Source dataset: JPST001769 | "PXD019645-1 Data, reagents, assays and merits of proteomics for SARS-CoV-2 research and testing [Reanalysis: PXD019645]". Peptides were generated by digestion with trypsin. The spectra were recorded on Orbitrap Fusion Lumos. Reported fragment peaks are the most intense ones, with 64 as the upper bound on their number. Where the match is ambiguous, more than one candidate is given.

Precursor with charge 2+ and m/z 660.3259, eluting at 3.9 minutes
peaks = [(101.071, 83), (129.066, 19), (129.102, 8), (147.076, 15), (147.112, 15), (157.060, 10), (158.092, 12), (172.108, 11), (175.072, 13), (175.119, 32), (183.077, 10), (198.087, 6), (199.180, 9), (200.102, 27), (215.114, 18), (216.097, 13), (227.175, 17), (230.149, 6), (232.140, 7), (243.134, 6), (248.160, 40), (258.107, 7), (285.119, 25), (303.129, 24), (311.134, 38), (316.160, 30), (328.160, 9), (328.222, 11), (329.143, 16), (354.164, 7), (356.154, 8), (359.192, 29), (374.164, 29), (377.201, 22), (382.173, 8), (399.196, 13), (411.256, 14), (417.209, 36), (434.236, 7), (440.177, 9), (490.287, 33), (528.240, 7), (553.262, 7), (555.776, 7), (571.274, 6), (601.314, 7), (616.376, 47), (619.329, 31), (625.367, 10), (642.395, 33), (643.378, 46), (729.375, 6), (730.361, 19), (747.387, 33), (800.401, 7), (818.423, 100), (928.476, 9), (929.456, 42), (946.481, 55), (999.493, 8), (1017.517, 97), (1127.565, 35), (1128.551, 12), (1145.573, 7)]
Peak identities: y1 +K = 147.112; y2 +T = 248.160; y3 +E = 377.201; y4 +L = 490.287; y5 +E = 619.329; y6 +Q = 747.387; y7 +A = 818.423; y8 +Q = 946.481; y9 +A = 1017.517; y10 +Q = 1145.573; b2 +SS = 175.072; b3 +Q = 303.129; b4 +A = 374.164; y1-H2O = 129.102; y2-H2O = 230.149; y3-H2O = 359.192; y5-H2O = 601.314; y6-H2O = 729.375; y6-NH3 = 730.361; y8-H2O = 928.476; y8-NH3 = 929.456; y10-H2O = 1127.565; y10-NH3 = 1128.551; b2-H2O = 157.060; b3-H2O = 285.119; b4-H2O = 356.154; a2 = 147.076; QA-CO internal = 172.108; SQ-H2O internal = 198.087; QA internal = 200.102; SQ internal = 216.097; EL internal = 243.134; QE internal = 258.107; AQE-H2O internal = 311.134; QAQ internal = 328.160; AQE internal = 329.143; QAQA internal = 399.196; Imm-Q = 101.071
Assignment: SSQAQAQELETK (confident)
Molecular formula: C53H90N16O23
Monoisotopic mass: 1318.6365 Da
Bond coverage: 10 of 11
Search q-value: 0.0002
Precursor neutral mass: 1318.637 Da
Residues whose order the peaks leave open: none